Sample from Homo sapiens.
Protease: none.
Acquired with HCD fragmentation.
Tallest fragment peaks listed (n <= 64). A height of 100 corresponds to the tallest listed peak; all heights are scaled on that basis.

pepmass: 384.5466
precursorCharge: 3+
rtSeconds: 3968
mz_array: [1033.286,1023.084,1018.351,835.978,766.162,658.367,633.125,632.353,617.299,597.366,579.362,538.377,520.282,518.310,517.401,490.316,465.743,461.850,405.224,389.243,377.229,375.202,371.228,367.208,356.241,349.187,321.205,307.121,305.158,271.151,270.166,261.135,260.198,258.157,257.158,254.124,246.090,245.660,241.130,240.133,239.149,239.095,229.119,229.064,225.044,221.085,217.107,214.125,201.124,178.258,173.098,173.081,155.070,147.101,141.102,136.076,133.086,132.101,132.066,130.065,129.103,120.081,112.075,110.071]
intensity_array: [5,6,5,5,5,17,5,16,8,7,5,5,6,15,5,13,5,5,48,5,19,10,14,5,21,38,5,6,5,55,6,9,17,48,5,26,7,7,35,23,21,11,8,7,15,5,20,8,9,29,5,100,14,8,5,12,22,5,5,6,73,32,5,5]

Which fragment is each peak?
132.10 -> y1 +L, 260.20 -> y2 +K, 389.24 -> y3 +E, 520.28 -> y4 +M, 258.16 -> b2 +TR, 405.22 -> b3 +F, 518.31 -> b4 +L, 632.35 -> b5 +N, 371.23 -> y3-H2O, 617.30 -> y5-NH3, 241.13 -> b2-NH3, 377.23 -> a3, 490.32 -> a4, 375.20 -> int FLN, 120.08 -> F immonium

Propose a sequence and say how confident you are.
TRFLNMEKL 99%

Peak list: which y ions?
y1, y2, y3 and y4.